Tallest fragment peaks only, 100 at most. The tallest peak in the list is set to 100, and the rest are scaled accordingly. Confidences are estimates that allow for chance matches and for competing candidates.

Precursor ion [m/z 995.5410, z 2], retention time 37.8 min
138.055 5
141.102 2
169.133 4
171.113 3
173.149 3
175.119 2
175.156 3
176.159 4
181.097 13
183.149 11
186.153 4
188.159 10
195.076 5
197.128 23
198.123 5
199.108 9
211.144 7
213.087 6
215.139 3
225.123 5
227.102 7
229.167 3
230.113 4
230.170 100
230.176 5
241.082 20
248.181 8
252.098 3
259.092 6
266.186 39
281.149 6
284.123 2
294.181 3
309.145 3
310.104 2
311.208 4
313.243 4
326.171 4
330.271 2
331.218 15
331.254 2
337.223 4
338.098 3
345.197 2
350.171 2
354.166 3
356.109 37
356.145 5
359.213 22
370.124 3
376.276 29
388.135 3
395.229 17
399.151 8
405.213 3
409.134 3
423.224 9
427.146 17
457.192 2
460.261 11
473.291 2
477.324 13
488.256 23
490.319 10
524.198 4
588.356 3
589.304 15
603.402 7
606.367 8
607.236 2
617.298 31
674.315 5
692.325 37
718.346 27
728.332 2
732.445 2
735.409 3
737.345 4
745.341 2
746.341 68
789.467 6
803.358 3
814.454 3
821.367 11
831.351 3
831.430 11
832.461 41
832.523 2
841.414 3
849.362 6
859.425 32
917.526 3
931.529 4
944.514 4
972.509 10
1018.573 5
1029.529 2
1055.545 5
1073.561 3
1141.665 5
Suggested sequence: (+229.16)-EEEELITQGELNK(+229.16)
Probability: 0.99
Molecular formula: C80[13C]8H146N18[15N]2O31
Theoretical neutral mass: 1989.0672 Da
Mass error: +0.1 ppm
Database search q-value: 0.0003
Taxon: Rattus norvegicus
Observed mass: 1989.067 Da
Order taken from the database: none
Peak labels: 230.170 -> whole tag | 331.218 -> a1 | 359.213 -> b1 | 370.124 -> int(EEE-H2O) | 376.276 -> y1 | 388.135 -> int(EEE) | 460.261 -> a2 | 473.291 -> y2-NH3 | 488.256 -> b2 | 490.319 -> y2 | 589.304 -> a3 | 603.402 -> y3 | 617.298 -> b3 | 718.346 -> a4 | 728.332 -> b4-H2O | 732.445 -> y4 | 746.341 -> b4 | 789.467 -> y5 | 831.430 -> a5 | 841.414 -> b5-H2O | 859.425 -> b5 | 917.526 -> y6 | 944.514 -> a6 | 972.509 -> b6 | 1018.573 -> y7 | 1055.545 -> b7-H2O | 1073.561 -> b7

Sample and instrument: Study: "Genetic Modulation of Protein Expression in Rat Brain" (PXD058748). Organism of origin: Rattus norvegicus. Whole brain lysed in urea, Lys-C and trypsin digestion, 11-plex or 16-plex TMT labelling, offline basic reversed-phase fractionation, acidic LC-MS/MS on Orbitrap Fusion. Experimental condition: material: whole brain. Enzyme used for proteolysis: trypsin. Acquisition details: instrument Orbitrap Fusion, fragmentation HCD.